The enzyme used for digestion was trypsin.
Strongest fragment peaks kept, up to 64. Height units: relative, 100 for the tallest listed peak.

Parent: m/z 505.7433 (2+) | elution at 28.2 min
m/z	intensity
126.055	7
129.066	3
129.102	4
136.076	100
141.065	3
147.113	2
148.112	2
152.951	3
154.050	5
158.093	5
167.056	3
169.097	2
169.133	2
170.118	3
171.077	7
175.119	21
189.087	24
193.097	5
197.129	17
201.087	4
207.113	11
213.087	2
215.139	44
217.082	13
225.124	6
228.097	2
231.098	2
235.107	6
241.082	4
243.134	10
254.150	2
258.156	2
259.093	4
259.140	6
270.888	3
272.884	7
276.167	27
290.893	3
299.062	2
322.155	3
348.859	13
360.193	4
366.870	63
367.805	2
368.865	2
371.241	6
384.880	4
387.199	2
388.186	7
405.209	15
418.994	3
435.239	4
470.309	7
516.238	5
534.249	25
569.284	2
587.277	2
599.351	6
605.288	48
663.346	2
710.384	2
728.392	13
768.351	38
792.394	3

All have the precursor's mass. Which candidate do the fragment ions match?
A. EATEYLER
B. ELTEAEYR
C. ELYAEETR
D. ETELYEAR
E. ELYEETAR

Choice C, ELYAEETR. Matching the b and y ions to the spectrum gives 2 for A, 3 for B, 7 for C, 2 for D and 4 for E.

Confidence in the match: 99%
Fragment ions: [(136.076, "imm Y"), (158.093, "y1-NH3"), (175.119, "y1"), (201.087, "internal AE"), (207.113, "internal YA-CO"), (213.087, "internal ET-H2O"), (215.139, "a2"), (225.124, "b2-H2O"), (231.098, "internal ET"), (235.107, "internal YA"), (241.082, "internal EE-H2O"), (243.134, "b2"), (258.156, "y2-H2O"), (259.093, "internal EE"), (259.140, "y2-NH3"), (276.167, "y2"), (387.199, "y3-H2O"), (388.186, "b3-H2O"), (405.209, "y3"), (516.238, "y4-H2O"), (534.249, "y4"), (587.277, "y5-H2O"), (605.288, "y5"), (768.351, "y6")]